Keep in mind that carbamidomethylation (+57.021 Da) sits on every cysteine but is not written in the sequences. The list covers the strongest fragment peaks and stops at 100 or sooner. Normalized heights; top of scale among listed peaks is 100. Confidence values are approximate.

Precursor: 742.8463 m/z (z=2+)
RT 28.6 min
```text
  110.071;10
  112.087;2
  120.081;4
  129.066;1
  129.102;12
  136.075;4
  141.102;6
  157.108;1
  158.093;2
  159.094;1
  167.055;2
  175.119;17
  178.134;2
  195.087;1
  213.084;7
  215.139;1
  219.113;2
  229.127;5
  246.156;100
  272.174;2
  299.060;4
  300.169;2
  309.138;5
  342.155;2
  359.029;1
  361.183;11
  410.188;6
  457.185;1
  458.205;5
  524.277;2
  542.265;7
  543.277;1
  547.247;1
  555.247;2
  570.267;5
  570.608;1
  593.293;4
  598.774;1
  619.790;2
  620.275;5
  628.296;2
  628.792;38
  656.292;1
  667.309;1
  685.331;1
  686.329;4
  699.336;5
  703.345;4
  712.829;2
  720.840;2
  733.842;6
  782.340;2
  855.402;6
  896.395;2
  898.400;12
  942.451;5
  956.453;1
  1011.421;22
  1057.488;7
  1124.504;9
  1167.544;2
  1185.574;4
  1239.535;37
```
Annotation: 175.12 -> y1 +R, 246.16 -> y2 +A, 361.18 -> y3 +D, 547.25 -> y5 +AD, 703.35 -> y6 +R, 628.79 -> y11++, 570.27 -> b5, 782.34 -> b7 +PD, 1124.50 -> b10 +RAD, 1239.54 -> b11 +D, 620.28 -> b11++, 157.11 -> y1-H2O, 158.09 -> y1-NH3, 229.13 -> y2-NH3, 458.21 -> y4-H2O, 685.33 -> y6-H2O, 686.33 -> y6-NH3, 898.40 -> y8-NH3, 619.79 -> y11-H2O++, 733.84 -> prec-H2O++, 195.09 -> GH internal, 342.16 -> FGH internal, 457.19 -> DFGH internal, 555.25 -> PDRAD internal, 110.07 -> imm(H), 112.09 -> imm(R-NH3), 120.08 -> imm(F)
Shortlist:
#1 IDFGHPDRADDAR (confidence 99%)
Mods: none | Calculated mass: 1483.6804 Da | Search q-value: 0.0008 | Protein match: Uncharacterized protein (DPMN_118369, A0A9D4JLL8)

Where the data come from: The sample is from Dreissena polymorpha. Protein cleavage by trypsin. MS instrument: Q Exactive.